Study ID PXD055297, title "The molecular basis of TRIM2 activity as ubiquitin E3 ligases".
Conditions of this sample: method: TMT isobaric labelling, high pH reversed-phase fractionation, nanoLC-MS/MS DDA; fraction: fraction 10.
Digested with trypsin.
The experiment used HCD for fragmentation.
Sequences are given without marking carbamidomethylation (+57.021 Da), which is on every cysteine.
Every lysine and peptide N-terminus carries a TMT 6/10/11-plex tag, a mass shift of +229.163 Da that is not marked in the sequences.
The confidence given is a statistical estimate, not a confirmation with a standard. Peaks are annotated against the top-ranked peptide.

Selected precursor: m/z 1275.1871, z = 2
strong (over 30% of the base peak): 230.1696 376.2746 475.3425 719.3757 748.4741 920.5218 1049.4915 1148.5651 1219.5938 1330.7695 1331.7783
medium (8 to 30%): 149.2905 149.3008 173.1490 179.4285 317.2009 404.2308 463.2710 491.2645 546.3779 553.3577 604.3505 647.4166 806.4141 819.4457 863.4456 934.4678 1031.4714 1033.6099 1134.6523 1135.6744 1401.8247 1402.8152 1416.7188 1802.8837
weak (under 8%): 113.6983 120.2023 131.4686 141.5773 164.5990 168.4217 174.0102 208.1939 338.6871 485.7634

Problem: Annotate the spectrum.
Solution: [(376.2746, "y1"), (475.3425, "y2"), (546.3779, "y3"), (647.4166, "y4"), (748.4741, "y5"), (920.5218, "y7"), (1033.6099, "y8"), (1134.6523, "y9"), (1330.7695, "y11"), (1401.8247, "y12"), (317.2009, "b1"), (404.2308, "b2"), (491.2645, "b3"), (604.3505, "b4"), (719.3757, "b5"), (806.4141, "b6"), (934.4678, "b8"), (1049.4915, "b9"), (1148.5651, "b10"), (1219.5938, "b11"), (1031.4714, "b9-H2O"), (463.2710, "a3"), (230.1696, "intact tag"), (1331.7783, "y11 isotope")]

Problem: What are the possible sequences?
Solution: SSSLDSGADVAPVTLGDTTAVK
Reliability: 0.99
Other possibilities: none